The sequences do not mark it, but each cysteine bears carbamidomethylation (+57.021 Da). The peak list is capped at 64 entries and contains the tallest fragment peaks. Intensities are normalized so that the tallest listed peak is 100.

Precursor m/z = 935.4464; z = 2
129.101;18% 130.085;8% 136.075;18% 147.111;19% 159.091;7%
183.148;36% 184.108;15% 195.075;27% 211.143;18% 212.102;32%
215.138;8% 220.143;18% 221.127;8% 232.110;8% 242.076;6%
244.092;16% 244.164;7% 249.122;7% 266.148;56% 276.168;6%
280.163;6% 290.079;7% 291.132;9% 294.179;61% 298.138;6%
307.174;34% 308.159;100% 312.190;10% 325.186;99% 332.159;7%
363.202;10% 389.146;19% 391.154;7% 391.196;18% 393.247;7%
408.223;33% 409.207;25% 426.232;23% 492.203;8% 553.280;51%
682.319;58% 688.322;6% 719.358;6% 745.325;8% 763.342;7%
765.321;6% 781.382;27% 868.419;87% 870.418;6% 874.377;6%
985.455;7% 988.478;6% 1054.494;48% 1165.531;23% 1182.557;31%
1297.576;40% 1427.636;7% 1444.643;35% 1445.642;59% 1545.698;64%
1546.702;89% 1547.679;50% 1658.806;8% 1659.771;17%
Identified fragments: y1 = 147.11, y2 = 294.18, y3 = 393.25, y4 = 553.28, y5 = 682.32, y6 = 781.38, y7 = 868.42, y8 = 1054.49, y9 = 1182.56, y10 = 1297.58, y11 = 1444.64, y12 = 1545.70, b2 = 212.10, b3 = 325.19, b4 = 426.23, b6 = 688.32, y1-H2O = 129.10, y1-NH3 = 130.09, y2-H2O = 276.17, y9-NH3 = 1165.53, y11-NH3 = 1427.64, b2-NH3 = 195.08, b3-H2O = 307.17, b3-NH3 = 308.16, b4-H2O = 408.22, b4-NH3 = 409.21, a2 = 184.11, int PI-CO = 183.15, int PI = 211.14, int IT = 215.14, int TF-CO = 221.13, int DQ = 244.09, int TF = 249.12, int EC = 290.08, int PIT = 312.19, int VEC = 389.15, int TFDQ = 492.20, imm W = 159.09, y11 M+1 = 1445.64, y12 M+1 = 1546.70
Top hit: NPITFDQWSVECVFK, probability 0.99
Calculated mass: 1868.8767 Da; Precursor mass error: +0.8 ppm; Matched intensity: 81%; Backbone bonds with an ion: 13 of 14; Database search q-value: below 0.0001; Precursor neutral mass: 1868.878 Da

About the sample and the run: Material from Mytilus edulis was analysed. Proteins were subjected to digestion with trypsin. The peptides were measured on Q Exactive.